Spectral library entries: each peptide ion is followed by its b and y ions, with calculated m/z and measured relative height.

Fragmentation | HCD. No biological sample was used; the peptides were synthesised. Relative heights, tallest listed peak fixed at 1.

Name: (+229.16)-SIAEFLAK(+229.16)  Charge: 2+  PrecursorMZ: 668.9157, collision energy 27
1) 317.202 0.62 b1
2) 376.276 0.86 y1
3) 430.286 0.81 b2
4) 447.313 0.87 y2
5) 501.323 0.56 b3
6) 560.397 0.71 y3
7) 630.366 1.00 b4
8) 707.465 0.88 y4
9) 777.434 0.42 b5
10) 836.508 0.60 y5
11) 890.518 0.69 b6
12) 907.545 0.81 y6
13) 961.556 0.44 b7
14) 1020.629 0.37 y7

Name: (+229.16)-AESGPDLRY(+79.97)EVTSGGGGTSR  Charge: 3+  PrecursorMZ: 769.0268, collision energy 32
1) 175.119 0.03 y1
2) 262.151 0.01 y2
3) 301.207 0.02 b1
4) 430.250 0.04 b2
5) 517.282 0.02 b3
6) 528.288 0.03 b8(2+)
7) 534.263 0.01 y6
8) 574.303 0.02 b4
9) 591.284 0.02 y7
10) 678.317 0.02 y8
11) 703.807 0.01 y13(2+)
12) 714.324 0.04 b10(2+)
13) 760.349 1.00 y14(2+)
14) 763.858 0.04 b11(2+)
15) 779.364 0.06 y9
16) 786.383 0.43 b6
17) 814.382 0.02 b12(2+)
18) 866.389 0.01 y16(2+)
19) 878.433 0.03 y10
20) 886.409 0.01 b14(2+)
21) 894.899 0.02 y17(2+)
22) 899.467 0.02 b7
23) 938.415 0.03 y18(2+)
24) 971.941 0.01 b17(2+)
25) 1002.937 0.01 y19(2+)
26) 1007.475 0.02 y11
27) 1065.981 0.02 b19(2+)
28) 1250.505 0.01 y12

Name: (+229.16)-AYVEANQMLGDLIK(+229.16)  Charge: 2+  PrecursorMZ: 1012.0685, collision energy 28
1) 301.207 0.32 b1
2) 376.276 1.00 y1
3) 464.271 0.36 b2
4) 489.360 0.25 y2
5) 563.339 0.42 b3
6) 602.444 0.77 y3
7) 692.382 0.43 b4
8) 717.471 0.08 y4
9) 763.419 0.24 b5
10) 774.492 0.32 y5
11) 780.437 0.02 y12(2+)
12) 861.969 0.03 y13(2+)
13) 877.462 0.13 b6
14) 887.576 0.20 y6
15) 1005.520 0.20 b7
16) 1018.617 0.17 y7
17) 1136.561 0.13 b8
18) 1146.675 0.06 y8
19) 1249.645 0.12 b9
20) 1260.718 0.08 y9
21) 1306.666 0.03 b10
22) 1331.755 0.09 y10
23) 1421.693 0.16 b11
24) 1460.798 0.09 y11
25) 1534.777 0.04 b12
26) 1559.866 0.03 y12
27) 1647.861 0.04 b13